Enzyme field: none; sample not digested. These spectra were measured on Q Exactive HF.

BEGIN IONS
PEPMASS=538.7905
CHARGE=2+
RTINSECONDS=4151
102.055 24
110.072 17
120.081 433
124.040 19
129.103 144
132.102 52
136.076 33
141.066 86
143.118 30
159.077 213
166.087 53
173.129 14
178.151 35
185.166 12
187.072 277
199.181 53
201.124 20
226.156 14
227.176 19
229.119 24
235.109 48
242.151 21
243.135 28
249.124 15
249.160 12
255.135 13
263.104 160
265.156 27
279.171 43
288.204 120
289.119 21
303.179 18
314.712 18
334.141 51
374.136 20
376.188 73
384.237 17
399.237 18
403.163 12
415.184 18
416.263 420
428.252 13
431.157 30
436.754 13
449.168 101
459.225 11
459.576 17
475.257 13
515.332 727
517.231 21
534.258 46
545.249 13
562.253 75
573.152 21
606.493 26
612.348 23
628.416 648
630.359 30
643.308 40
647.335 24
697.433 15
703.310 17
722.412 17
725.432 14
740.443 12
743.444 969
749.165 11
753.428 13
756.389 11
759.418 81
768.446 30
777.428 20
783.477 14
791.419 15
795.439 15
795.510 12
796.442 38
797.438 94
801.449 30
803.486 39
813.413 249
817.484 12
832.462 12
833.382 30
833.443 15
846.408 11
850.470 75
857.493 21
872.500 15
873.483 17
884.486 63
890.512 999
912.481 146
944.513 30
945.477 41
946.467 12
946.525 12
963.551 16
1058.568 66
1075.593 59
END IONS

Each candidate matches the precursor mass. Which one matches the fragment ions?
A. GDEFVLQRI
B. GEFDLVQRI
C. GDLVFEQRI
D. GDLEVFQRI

Final answer: B, GEFDLVQRI. b and y ions matched in the spectrum: 7 for A, 13 for B, 4 for C and 5 for D.

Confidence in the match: confident
Peak identities: {"890.51": "y7", "743.44": "y6", "515.33": "y4", "628.42": "y5", "120.08": "immonium F", "416.26": "y3", "187.07": "b2", "159.08": "a2", "263.10": "int FD", "288.20": "y2", "449.17": "b4", "562.25": "b5", "376.19": "int FDL", "132.10": "y1", "334.14": "b3", "235.11": "int FD-CO", "534.26": "a5", "945.48": "b8", "643.31": "b6-H2O", "431.16": "b4-H2O", "102.06": "immonium E", "229.12": "int DL", "201.12": "int DL-CO", "314.71": "y5(2+)", "399.24": "y3-NH3", "873.48": "y7-NH3", "384.24": "int VQR", "872.50": "y7-H2O", "725.43": "y6-H2O", "436.75": "y7-H2O(2+)", "475.26": "int FDLV"}